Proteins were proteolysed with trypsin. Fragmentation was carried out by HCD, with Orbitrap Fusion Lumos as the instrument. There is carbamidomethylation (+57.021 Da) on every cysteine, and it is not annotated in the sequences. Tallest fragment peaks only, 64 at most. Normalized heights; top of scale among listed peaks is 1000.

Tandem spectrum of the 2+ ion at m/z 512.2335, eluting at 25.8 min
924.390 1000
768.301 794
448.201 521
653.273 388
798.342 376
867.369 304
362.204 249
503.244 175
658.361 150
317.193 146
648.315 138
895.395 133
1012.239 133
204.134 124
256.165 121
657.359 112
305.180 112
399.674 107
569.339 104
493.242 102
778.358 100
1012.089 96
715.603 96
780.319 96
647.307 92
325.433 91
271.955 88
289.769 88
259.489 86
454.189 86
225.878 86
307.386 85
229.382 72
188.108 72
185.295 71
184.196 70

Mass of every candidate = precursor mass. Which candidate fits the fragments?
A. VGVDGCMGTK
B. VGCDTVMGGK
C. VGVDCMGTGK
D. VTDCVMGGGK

VGVDCMGTGK, labeled C.

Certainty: 0.99
Annotation: [(204.134, "y2"), (256.165, "b3"), (305.180, "y3"), (362.204, "y4"), (454.189, "y9-NH3++"), (493.242, "y5"), (653.273, "y6"), (768.301, "y7"), (867.369, "y8"), (924.390, "y9")]